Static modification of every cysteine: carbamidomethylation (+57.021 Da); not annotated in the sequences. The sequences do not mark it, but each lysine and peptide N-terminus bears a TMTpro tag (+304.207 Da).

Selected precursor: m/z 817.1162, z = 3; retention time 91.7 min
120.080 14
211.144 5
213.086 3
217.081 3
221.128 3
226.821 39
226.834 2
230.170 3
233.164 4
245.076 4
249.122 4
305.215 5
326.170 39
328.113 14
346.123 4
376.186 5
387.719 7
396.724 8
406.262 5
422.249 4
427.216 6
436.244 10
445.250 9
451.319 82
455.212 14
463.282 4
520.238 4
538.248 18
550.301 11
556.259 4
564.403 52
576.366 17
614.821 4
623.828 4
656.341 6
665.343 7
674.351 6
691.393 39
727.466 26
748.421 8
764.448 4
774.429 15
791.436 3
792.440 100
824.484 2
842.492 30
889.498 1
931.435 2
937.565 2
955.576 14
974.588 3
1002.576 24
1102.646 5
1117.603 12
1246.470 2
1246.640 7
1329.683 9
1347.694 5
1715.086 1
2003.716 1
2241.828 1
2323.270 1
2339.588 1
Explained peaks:
y1 +K: 451.32
y2 +L: 564.40
y3 +Y: 727.47
y4 +D: 842.49
y5 +L: 955.58
y6 +F: 1102.65
b1 +T: 406.26
b2 +G: 463.28
b3 +I: 576.37
b4 +D: 691.39
b5 +T: 792.44
b6 +P: 889.50
b7 +L: 1002.58
b8 +D: 1117.60
b9 +E: 1246.64
b10 +T: 1347.69
y4-H2O: 824.48
y5-H2O: 937.57
b5-H2O: 774.43
b10-H2O: 1329.68
a5: 764.45
a7: 974.59
internal PL: 211.14
internal DT: 217.08
internal TF-CO: 221.13
internal DE: 245.08
internal TF: 249.12
internal PLD: 326.17
internal DET-H2O: 328.11
internal DET: 346.12
internal FLD: 376.19
internal IDTP: 427.22
internal PLDE: 455.21
internal PLDET: 556.26
imm F: 120.08
whole tag: 305.22
Matches:
  TGIDTPLDETFLDYLK, confident, 99%
Modified residues: only the fixed ones
Elemental formula: C100[13C]14H179N19[15N]4O35
Precursor mass error: -0.7 ppm
Explained intensity: 77%
Cleavages seen: 15 of 15
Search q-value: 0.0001
From protein: ABC transporter substrate-binding protein (Bd1982, Q6MLM5)
Organism: Bdellovibrio bacteriovorus
Measured neutral mass: 2448.327 Da

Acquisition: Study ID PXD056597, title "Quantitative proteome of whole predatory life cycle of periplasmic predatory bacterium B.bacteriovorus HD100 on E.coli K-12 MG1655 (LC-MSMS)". Taxonomy: Bdellovibrio bacteriovorus HD100. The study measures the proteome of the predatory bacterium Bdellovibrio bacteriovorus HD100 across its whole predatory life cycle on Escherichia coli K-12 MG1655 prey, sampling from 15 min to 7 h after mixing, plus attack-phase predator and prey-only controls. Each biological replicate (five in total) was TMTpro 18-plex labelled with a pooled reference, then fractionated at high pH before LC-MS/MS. The sample: strain: HD100 and K-12 MG1655; material: cell pellet; genotype: wild type; medium: Ca/HEPES buffer. Proteins were cut into peptides with trypsin. The mass spectrometer used for acquisition was Orbitrap Fusion Lumos.